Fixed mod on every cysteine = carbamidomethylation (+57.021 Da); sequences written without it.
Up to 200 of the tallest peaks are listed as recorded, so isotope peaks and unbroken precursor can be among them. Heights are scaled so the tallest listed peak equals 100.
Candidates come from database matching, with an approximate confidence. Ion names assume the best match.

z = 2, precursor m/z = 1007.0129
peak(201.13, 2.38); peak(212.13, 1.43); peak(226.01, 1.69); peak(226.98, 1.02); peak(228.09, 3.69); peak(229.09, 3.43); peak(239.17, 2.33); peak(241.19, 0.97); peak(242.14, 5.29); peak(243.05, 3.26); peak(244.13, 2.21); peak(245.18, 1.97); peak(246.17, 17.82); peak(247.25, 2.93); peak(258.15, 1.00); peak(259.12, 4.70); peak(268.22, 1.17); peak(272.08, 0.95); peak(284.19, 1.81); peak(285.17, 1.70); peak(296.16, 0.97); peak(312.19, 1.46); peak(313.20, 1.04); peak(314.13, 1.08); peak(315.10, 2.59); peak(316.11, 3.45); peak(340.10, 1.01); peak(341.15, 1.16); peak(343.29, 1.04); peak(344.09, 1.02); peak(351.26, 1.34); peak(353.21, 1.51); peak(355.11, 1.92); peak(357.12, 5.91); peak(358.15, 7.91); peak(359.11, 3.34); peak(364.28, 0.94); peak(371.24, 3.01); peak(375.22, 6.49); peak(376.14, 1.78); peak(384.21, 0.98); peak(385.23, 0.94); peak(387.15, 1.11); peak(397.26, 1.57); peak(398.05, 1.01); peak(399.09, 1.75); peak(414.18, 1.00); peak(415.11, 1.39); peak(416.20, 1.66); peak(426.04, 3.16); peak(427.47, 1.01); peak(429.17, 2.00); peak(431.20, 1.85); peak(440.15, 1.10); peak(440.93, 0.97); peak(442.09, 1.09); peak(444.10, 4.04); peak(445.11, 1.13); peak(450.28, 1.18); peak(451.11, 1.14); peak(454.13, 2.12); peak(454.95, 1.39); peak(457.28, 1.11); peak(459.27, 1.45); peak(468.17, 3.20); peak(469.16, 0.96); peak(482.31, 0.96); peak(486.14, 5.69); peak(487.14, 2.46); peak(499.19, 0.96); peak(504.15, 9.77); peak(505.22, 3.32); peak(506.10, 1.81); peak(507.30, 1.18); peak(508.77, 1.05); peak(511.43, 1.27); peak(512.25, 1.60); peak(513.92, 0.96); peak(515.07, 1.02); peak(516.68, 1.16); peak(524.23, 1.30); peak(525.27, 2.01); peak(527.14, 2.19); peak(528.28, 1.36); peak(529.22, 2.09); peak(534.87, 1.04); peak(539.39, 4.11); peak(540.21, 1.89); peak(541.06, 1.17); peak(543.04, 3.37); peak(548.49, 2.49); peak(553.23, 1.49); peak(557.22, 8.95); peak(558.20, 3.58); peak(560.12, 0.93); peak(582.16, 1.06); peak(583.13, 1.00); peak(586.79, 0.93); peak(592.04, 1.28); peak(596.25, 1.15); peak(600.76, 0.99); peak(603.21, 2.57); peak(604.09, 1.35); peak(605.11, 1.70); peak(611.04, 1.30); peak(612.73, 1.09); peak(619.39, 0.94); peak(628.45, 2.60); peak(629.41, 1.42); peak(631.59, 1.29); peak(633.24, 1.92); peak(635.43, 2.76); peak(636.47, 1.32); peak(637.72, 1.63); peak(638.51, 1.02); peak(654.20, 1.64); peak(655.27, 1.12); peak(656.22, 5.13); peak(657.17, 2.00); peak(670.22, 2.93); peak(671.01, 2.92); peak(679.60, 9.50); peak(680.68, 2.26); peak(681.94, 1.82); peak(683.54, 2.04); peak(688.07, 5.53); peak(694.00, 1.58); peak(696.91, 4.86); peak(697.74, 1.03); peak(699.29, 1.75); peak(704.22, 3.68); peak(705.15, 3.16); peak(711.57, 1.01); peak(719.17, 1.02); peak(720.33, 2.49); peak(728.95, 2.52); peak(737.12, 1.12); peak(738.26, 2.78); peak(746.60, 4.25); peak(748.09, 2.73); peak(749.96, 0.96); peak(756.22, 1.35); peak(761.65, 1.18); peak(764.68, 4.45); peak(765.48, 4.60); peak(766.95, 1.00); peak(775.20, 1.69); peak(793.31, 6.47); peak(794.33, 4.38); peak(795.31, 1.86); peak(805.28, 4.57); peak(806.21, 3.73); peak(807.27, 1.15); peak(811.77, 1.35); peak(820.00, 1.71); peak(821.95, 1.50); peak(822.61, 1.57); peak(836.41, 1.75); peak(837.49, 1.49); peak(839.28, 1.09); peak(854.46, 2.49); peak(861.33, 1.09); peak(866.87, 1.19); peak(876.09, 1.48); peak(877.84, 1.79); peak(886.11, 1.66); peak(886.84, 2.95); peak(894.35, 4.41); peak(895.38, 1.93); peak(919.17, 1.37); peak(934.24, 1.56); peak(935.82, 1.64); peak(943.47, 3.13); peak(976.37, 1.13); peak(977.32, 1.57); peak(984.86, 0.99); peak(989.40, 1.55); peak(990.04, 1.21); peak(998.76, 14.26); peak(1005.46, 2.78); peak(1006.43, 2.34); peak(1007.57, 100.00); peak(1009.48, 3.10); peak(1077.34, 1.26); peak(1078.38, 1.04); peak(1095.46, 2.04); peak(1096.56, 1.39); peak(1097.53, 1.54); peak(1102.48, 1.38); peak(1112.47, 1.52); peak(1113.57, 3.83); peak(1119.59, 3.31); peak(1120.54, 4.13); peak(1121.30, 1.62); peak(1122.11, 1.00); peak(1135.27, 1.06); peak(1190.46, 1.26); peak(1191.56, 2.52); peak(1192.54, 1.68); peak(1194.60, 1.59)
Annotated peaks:
y2 +VK: 246.17
y3 +E: 375.22
y4 +E: 504.15
y5 +V: 603.21
y6 +T: 704.22
y7 +T: 805.28
y10 +NSL: 1119.59
y12²⁺ +HT: 679.60
b3 +GAI: 242.14
b4 +E: 371.24
b5 +D: 486.14
b6 +A: 557.22
b7 +V: 656.22
b8 +H: 793.31
b9 +T: 894.35
b11 +NS: 1095.46
y2-H2O: 228.09
y3-H2O: 357.12
y3-NH3: 358.15
y10-NH3: 1102.48
b4-H2O: 353.21
b5-H2O: 468.17
b11-H2O: 1077.34
b12-H2O: 1190.46
a6: 529.22
precursor-NH3²⁺: 998.76
y3 isotope: 376.14
b5-H2O isotope: 469.16
y4 isotope: 505.22
b6 isotope: 558.20
y5 isotope: 604.09
b7 isotope: 657.17
b9 isotope: 895.38
b11 isotope: 1096.56
Peptide call: GAIEDAVHTNSLTTVEEVK, very strong
Elemental formula: C85H141N23O33
Error: +2.5 ppm
Source protein: Assimilatory nitrate reductase electron transfer subunit (nasB, P42433)
Location: 422-440
Species: Bacillus subtilis
Order not fixed by the main ion series: G1-I3, N10-S11, V18-K19

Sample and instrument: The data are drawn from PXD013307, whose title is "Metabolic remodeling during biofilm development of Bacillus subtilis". Sample species: Bacillus subtilis subsp. subtilis NCIB 3610 = ATCC 6051 = DSM 10. The sample: strain: NCIB 3610; material: pellicle biofilm cells; time: 28 h. Digested with trypsin. Acquired with HCD fragmentation. Fragment tolerance: 0.5 m/z.